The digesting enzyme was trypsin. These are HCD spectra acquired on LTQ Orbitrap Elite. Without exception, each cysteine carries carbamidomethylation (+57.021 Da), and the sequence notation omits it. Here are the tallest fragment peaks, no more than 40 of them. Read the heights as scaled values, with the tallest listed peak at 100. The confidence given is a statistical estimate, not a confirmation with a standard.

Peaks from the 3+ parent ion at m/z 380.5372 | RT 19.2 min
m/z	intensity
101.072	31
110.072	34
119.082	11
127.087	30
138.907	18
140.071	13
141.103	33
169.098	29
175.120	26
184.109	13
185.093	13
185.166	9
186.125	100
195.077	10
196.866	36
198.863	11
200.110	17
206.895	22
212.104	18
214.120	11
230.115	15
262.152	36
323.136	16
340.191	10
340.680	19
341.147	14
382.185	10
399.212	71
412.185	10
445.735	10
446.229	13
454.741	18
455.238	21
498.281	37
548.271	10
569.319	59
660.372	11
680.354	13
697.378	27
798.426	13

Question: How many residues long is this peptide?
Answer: The peptide has 10 residues.

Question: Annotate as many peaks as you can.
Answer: 175.120 (y1), 262.152 (y2), 399.212 (y3), 200.110 (y3++), 498.281 (y4), 569.319 (y5), 697.378 (y6), 798.426 (y7), 214.120 (b2), 382.185 (y3-NH3), 680.354 (y6-NH3), 340.191 (y6-H2O++), 340.680 (y6-NH3++), 454.741 (y8-H2O++), 186.125 (a2), 212.104 (internal QT-H2O), 230.115 (internal QT), 101.072 (imm Q), 110.072 (imm H), 455.238 (y8-H2O++ iso1)

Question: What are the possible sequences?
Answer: NVQTQAVHSR
Reliability: secure
Other candidates: none found

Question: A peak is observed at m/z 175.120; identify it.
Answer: The peak at m/z 175.120 is y1: the last residue (R), charge 1+.

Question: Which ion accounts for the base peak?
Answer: m/z 186.125 is due to a2, that is, the first 2 residues (NV), charge 1+, minus CO.